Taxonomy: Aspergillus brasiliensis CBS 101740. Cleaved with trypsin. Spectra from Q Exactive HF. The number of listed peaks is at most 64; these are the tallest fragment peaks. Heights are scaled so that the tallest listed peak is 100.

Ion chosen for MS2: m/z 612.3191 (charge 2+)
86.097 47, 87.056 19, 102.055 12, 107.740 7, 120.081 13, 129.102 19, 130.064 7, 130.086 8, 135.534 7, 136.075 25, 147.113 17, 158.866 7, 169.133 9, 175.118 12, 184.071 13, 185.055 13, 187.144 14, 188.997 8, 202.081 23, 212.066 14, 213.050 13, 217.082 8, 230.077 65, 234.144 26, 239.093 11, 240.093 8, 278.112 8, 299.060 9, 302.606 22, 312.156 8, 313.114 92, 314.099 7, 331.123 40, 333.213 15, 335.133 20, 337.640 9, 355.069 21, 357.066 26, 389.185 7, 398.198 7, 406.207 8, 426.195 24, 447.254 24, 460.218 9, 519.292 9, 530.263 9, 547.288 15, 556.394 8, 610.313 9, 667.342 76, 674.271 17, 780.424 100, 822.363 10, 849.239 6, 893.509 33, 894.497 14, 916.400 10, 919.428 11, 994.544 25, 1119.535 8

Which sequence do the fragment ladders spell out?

The 2+ precursor ion, m/z 612.3191, has neutral mass 1222.624 Da.

The y series goes from the C-terminus, and its starting value is water plus a proton (19.018):
y1 147.113: +128.095 = K
y2 234.144: +87.031 = S
y3 333.213: +99.069 = V
y4 447.254: +114.041 = N
y5 610.313: +163.059 = Y
y6 667.342: +57.029 = G
y7 780.424: +113.082 = L/I
From the final y ion to the whole peptide (MH+): 443.21 = residues not identified by this step

These steps get as far as <gap 443.21>LGYNVSK, leaving the gaps open. Any L could be I.

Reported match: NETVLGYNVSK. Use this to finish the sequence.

- NETV: calculated 443.202, observed 443.21
Total: 1222.619 Da calculated, 1222.624 Da from the precursor.

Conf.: 0.99
Fragment assignments: 86.097 [immonium L/I]; 87.056 [a1]; 102.055 [immonium E]; 129.102 [y1-H2O]; 130.086 [y1-NH3]; 136.075 [immonium Y]; 147.113 [y1]; 234.144 [y2]; 333.213 [y3]; 335.133 [int. GYN]; 426.195 [b4-H2O]; 447.254 [y4]; 610.313 [y5]; 667.342 [y6]; 780.424 [y7]